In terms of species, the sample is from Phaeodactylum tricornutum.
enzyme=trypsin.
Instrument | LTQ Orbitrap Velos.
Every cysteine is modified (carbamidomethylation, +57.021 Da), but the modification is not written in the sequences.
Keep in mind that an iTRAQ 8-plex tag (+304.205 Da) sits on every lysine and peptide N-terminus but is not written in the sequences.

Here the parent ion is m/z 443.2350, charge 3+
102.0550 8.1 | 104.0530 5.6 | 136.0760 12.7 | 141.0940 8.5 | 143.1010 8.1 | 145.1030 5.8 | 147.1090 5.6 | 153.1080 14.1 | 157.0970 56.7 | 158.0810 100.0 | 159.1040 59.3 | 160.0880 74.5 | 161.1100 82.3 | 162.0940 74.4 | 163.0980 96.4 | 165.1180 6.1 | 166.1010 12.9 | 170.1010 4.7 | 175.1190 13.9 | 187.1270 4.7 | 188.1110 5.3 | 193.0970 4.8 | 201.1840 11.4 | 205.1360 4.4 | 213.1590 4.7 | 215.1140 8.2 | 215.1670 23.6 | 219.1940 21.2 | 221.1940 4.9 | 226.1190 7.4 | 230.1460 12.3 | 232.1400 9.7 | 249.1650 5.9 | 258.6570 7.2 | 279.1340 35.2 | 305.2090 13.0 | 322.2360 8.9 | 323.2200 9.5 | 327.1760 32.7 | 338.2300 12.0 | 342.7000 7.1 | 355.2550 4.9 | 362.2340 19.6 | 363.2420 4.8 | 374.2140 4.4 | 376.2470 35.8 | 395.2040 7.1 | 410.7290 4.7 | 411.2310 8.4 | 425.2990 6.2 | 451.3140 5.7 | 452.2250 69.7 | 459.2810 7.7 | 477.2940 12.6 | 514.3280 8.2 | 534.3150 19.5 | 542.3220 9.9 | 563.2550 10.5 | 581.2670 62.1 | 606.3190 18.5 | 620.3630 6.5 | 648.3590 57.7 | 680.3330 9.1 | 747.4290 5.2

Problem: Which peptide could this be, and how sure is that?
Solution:
1) ATGNVEGYGR [0.99]

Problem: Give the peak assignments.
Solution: E immonium (102.0550), Y immonium (136.0760), y1 (175.1190), y2-NH3 (215.1140), y2 (232.1400), b1 (376.2470), y3 (395.2040), y4 (452.2250), b2-H2O (459.2810), b2 (477.2940), b3 (534.3150), y5-H2O (563.2550), y5 (581.2670), a4 (620.3630), b4 (648.3590), y6 (680.3330), b5 (747.4290)